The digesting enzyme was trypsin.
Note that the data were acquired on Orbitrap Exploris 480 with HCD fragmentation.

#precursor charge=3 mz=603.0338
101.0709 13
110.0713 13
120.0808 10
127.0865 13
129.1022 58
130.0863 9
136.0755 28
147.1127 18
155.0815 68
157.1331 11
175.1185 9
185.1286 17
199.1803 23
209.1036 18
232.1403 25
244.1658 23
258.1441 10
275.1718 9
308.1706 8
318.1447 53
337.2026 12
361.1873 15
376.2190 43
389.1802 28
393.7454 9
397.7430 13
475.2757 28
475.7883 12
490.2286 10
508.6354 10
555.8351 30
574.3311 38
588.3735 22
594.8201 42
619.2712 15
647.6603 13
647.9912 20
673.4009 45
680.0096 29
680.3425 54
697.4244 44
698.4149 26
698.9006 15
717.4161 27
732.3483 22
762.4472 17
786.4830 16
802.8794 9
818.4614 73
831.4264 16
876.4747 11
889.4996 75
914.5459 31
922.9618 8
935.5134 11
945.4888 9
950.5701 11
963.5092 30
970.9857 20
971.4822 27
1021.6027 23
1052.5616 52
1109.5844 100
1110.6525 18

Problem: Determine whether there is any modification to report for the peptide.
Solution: No, there is none to report.

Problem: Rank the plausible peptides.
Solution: ALVKGEVPVGAIVVKDGR
Conf.: 0.99

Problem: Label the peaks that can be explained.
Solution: 157.1331 [a2]; 175.1185 [y1]; 185.1286 [b2]; 232.1403 [y2]; 337.2026 [y6^2+]; 393.7454 [y7^2+]; 397.7430 [b8^2+]; 475.7883 [b10^2+]; 508.6354 [y15^3+]; 555.8351 [y11^2+]; 574.3311 [y5]; 673.4009 [y6]; 697.4244 [b7]; 762.4472 [y15^2+]; 786.4830 [y7]; 914.5459 [y9]; 950.5701 [b10]; 1021.6027 [b11]; 1110.6525 [y11]